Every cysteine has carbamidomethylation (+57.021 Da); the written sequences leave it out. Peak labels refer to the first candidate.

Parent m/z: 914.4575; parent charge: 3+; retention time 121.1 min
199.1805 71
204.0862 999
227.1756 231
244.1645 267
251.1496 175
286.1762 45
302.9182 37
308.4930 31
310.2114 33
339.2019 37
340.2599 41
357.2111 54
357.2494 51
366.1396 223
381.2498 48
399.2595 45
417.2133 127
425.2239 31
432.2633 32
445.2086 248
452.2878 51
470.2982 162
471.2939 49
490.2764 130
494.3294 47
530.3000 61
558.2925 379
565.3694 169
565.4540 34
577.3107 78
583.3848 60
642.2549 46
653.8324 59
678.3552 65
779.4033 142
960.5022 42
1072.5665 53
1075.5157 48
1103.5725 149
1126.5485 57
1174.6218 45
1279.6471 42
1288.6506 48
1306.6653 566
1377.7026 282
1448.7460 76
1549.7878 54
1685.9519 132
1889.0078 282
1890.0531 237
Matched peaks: no assignments
Candidate: no confident match
Precursor neutral mass: 2740.351 Da

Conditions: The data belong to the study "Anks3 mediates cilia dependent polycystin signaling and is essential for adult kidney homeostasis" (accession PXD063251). The sample is from Mus musculus. Sample conditions: strain: Pkd1 flox/flox; Pax8rtTA; TetOCre; material: primary kidney cell culture; extract: anti-Anks3 immunoprecipitate, 75 kDa gel band. The protease here was trypsin. Mass spectrometer: Q Exactive Plus.